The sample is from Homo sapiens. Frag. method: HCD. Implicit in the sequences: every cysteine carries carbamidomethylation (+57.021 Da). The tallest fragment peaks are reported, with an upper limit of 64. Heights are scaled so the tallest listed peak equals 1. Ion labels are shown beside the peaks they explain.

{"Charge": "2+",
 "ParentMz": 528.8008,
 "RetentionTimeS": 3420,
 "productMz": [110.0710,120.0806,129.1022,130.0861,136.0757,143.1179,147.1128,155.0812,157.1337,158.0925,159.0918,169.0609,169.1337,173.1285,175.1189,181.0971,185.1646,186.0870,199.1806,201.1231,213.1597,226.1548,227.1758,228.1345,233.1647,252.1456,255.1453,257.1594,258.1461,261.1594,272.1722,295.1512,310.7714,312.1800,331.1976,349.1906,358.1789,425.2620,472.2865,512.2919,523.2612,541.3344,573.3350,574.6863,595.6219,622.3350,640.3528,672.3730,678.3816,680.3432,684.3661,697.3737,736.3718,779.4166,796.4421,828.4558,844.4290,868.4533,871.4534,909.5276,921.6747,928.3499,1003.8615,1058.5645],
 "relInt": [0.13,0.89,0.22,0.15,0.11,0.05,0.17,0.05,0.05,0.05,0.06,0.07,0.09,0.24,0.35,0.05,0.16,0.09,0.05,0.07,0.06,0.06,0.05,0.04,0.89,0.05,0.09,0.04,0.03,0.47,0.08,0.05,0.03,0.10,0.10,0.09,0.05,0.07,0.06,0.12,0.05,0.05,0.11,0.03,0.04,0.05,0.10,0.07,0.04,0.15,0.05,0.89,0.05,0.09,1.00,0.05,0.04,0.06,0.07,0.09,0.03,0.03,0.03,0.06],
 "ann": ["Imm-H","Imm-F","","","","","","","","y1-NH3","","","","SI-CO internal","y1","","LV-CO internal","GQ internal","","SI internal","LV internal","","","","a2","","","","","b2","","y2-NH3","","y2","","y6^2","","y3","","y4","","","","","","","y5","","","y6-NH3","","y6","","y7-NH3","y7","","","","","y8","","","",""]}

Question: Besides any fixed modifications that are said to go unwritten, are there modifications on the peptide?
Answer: No reportable modification.

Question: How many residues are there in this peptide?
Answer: 9 residues in total.

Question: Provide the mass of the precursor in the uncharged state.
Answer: 1055.587 Da, found by subtracting 1.00728 from the m/z and multiplying the difference by 2.

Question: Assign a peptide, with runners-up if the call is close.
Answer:
#1 FLVGQSIHR (almost certain)

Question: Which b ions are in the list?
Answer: b2.